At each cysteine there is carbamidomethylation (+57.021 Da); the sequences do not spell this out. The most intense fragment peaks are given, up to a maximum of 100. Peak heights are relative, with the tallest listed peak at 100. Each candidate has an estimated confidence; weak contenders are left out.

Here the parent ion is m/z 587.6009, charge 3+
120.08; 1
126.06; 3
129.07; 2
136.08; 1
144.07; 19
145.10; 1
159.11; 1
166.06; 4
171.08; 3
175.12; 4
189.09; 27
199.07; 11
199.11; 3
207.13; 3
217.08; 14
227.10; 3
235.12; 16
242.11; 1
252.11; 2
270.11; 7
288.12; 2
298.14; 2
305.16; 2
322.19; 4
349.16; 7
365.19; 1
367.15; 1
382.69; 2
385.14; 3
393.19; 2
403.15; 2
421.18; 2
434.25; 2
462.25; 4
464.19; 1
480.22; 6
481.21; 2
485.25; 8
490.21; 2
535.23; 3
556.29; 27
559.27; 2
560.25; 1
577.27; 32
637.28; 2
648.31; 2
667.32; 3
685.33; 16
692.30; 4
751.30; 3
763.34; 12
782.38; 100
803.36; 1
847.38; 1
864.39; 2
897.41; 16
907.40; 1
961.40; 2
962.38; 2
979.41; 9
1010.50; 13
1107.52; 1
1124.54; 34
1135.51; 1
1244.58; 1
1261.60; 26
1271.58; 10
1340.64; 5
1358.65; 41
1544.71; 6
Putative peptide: DTADPHNIDPEAYFR (confidence 0.99)
Modifications: none
Calculated monoisotopic mass: 1759.7802 Da
Precursor mass error: +0.4 ppm
Bond coverage: 13 of 14
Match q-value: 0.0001
Observed mass: 1759.781 Da
Order taken from the database: D1-T2
Interpreted peaks: [(782.38, "y6"), (1358.65, "y11"), (1124.54, "y9"), (577.27, "PHNID internal"), (556.29, "y4"), (189.09, "a2"), (1261.60, "y10"), (235.12, "PH internal"), (897.41, "y7"), (685.33, "y5"), (217.08, "b2"), (1010.50, "y8"), (199.07, "b2-H2O"), (979.41, "b9"), (485.25, "y3"), (349.16, "PHN internal"), (270.11, "b3-H2O"), (1544.71, "y13"), (480.22, "HNID internal"), (1340.64, "y11-H2O"), (175.12, "y1"), (462.25, "PHNI internal"), (322.19, "y2"), (751.30, "b7"), (199.11, "PE-CO internal"), (227.10, "PE internal"), (207.13, "PH-CO internal"), (667.32, "y5-H2O"), (385.14, "b4-H2O"), (490.21, "b9(2+)"), (305.16, "y2-NH3"), (252.11, "HN internal"), (864.39, "b8"), (961.40, "b9-H2O"), (298.14, "PEA internal"), (962.38, "b9-NH3"), (421.18, "ADPH internal"), (403.15, "b4"), (382.69, "y6-H2O(2+)"), (288.12, "b3"), (120.08, "imm F"), (1107.52, "y9-NH3"), (365.19, "HNI internal"), (136.08, "imm Y"), (464.19, "DPHN internal"), (367.15, "b7-H2O(2+)"), (1244.58, "y10-NH3")]

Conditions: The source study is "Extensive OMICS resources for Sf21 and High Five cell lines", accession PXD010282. Species listed for the study: Spodoptera frugiperda and Trichoplusia ni. Sample conditions: strain: High Five; material: cells; extract: tryptic peptides, high pH reversed-phase prefractionated; method: MaxQuant Andromeda peak list, HCD FTMS. For digestion, trypsin was used. These are deconvoluted peaks, so an ion of higher charge, the precursor included, can appear at its 1+ m/z.